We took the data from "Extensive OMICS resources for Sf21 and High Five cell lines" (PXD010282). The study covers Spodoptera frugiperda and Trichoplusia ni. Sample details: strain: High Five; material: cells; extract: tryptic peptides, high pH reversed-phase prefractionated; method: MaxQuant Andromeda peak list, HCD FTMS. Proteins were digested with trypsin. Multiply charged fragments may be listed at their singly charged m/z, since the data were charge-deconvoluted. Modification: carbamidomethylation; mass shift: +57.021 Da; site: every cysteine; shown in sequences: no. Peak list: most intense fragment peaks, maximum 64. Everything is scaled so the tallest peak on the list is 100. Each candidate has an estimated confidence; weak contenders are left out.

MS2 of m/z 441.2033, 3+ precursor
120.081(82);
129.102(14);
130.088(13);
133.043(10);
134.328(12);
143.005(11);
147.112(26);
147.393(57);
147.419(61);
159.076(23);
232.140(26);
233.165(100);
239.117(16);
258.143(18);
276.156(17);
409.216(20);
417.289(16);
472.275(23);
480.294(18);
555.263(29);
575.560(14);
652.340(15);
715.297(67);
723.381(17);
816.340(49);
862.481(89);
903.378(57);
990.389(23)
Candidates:
#1 LFASSTCGEHGR (0.99)
Chemical formula: C54H84N18O19S; Error: -0.0 ppm; Cleavages seen: 6 of 11; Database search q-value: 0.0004; Source protein: Laminin subunit beta-2 (LOC113508286, A0A7E5X3R8); Position in protein: 58-69; Taxon: Trichoplusia ni; Measured neutral mass: 1320.588 Da
Interpreted peaks: 233.17 -> a2, 120.08 -> Imm-F, 715.30 -> y6, 903.38 -> y8, 816.34 -> y7, 555.26 -> y5, 232.14 -> y2, 990.39 -> y9, 159.08 -> AS internal, 133.04 -> Imm-C(cam)